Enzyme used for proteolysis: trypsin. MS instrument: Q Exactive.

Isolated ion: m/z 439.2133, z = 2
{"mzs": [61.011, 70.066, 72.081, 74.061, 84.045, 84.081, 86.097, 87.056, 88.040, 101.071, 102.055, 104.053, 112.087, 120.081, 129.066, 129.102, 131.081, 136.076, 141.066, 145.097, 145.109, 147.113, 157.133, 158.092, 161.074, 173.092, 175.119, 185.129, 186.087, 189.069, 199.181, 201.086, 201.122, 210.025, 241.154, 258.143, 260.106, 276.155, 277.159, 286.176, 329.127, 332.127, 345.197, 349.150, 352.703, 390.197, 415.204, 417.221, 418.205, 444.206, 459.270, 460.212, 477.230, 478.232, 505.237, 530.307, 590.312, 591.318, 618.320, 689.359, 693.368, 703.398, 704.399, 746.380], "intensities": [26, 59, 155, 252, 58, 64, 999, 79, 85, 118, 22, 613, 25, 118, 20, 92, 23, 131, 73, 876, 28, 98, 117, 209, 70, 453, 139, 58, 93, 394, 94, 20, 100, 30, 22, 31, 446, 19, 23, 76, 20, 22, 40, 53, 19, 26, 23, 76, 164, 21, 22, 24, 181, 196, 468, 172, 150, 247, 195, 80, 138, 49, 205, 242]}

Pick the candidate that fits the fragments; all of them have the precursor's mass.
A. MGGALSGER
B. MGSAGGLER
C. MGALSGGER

The peptide is MGALSGGER (C). b and y ion matches: 4 for A, 4 for B and 8 for C.

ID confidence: 0.99
Assignments:
84.045: immonium E-18
86.097: immonium L/I
101.071: int(GA-28)
102.055: immonium E
104.053: immonium M
112.087: immonium R-17
129.066: int(GA)
157.133: int(AL-28)
158.092: y1-17
161.074: a2
175.119: y1
185.129: int(AL)
189.069: b2
201.122: int(LS)
258.143: int(LSG)
260.106: b3
418.205: y4
505.237: y5
618.320: y6
689.359: y7
746.380: y8
Probable co-eluting peptide: NAYLQNR/2 at m/z 439.73, with b2 186.087, b3 349.150, y3 417.221, y4 530.307, y5 693.368